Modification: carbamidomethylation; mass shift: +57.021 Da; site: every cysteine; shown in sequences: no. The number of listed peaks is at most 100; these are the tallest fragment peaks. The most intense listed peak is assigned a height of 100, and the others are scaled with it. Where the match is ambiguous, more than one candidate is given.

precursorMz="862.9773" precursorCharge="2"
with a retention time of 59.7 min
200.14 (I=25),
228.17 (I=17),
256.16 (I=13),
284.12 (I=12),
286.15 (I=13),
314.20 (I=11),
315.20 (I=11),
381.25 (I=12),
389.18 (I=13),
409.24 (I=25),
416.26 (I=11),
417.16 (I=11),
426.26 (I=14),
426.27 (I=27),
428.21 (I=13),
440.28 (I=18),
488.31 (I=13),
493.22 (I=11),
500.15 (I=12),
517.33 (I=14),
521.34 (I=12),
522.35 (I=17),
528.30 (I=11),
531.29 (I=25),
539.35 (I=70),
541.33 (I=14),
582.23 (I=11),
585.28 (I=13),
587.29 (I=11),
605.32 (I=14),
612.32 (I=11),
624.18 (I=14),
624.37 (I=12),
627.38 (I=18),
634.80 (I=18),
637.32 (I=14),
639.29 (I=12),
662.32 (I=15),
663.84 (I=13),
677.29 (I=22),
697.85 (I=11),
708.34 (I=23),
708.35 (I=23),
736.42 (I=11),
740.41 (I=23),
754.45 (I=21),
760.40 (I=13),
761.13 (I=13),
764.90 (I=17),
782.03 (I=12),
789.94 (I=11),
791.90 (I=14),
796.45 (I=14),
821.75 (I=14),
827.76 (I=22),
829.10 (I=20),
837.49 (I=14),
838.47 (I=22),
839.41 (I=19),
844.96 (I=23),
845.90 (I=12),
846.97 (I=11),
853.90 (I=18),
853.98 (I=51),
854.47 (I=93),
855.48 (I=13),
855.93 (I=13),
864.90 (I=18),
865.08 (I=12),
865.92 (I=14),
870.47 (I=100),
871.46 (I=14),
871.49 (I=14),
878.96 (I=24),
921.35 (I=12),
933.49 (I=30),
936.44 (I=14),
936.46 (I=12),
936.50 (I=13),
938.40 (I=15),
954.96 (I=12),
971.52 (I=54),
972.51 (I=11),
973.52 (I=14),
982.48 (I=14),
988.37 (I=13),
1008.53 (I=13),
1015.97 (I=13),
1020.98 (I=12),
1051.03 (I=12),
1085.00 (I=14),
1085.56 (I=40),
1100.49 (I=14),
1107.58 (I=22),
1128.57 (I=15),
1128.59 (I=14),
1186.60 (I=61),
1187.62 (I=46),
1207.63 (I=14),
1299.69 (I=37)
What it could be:
1) QVVVLTNTPLEDQLR - 0.99
Molecular formula: C75H129N21O25
Monoisotopic mass: 1723.9468 Da
Error: -3.9 ppm
Explained intensity: 38%
Bond coverage: 7 of 14
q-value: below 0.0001
Precursor neutral mass: 1723.940 Da
Termini: one end was not made by the enzyme
Order taken from the database: Q1-V4, P9-E11, Q13-R15
Fragment assignments: 200.14 [a2], 409.24 [b4-17], 416.26 [y3], 426.27 [b4], 521.34 [b5-18], 531.29 [y4], 539.35 [b5], 740.41 [y13-18^2], 754.45 [b7], 789.94 [y14-18^2], 837.49 [b8-18], 838.47 [b8-17], 853.98 [precursor-18^2], 854.47 [precursor-17^2], 855.48 [b8], 870.47 [y7], 971.52 [y8], 1085.56 [y9], 1186.60 [y10], 1299.69 [y11]

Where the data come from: The sample was prepared from Homo sapiens. Sample details: material: esophagogastric junction tissue. The peptides result from digestion with trypsin. Source instrument: autoflex.